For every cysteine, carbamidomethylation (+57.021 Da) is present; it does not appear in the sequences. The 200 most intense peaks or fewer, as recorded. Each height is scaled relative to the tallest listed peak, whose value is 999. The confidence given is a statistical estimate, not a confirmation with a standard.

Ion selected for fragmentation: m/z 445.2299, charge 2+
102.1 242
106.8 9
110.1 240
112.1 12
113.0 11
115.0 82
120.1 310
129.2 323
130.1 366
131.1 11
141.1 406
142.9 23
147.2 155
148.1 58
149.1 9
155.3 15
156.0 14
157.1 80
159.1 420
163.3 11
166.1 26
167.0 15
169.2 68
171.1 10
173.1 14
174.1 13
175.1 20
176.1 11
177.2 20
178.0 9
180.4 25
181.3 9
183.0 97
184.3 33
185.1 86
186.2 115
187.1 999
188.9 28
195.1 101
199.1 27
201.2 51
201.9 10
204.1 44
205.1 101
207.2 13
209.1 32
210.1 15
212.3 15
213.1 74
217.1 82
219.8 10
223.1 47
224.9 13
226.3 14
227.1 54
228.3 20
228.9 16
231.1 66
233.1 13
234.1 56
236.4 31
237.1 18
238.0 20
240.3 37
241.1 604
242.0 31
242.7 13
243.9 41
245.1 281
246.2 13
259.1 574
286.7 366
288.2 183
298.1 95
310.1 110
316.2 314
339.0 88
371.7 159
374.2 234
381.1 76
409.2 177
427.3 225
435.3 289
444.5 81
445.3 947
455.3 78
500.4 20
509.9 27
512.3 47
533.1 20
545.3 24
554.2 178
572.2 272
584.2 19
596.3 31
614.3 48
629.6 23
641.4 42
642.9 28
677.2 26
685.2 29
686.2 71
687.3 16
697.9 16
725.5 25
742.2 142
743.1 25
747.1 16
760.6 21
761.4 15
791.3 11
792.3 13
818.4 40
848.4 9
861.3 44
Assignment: FGLHGSSGK [very high, 99%]
Modified residues: none; Calculated monoisotopic mass: 888.4454 Da; Matched intensity: 31%; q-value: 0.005; Stretches of unproven order: none
Peak identities:
110.1: Imm-H
129.2: y1-18
147.2: y1
177.2: a2
186.2: y2-18
187.1: b2-18
204.1: y2
205.1: b2
286.7: y6^2
371.7: y8^2
435.3: y5
455.3: b4
512.3: b5
554.2: y6-18
572.2: y6
686.2: b7
687.3: b7 13C
742.2: y8
743.1: y8 13C

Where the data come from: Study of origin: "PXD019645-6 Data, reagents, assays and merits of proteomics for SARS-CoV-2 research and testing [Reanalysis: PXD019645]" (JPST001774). The proteins were cleaved with trypsin. Run on Orbitrap Fusion Lumos. Low-resolution MS/MS; allow 0.5 m/z on fragment masses.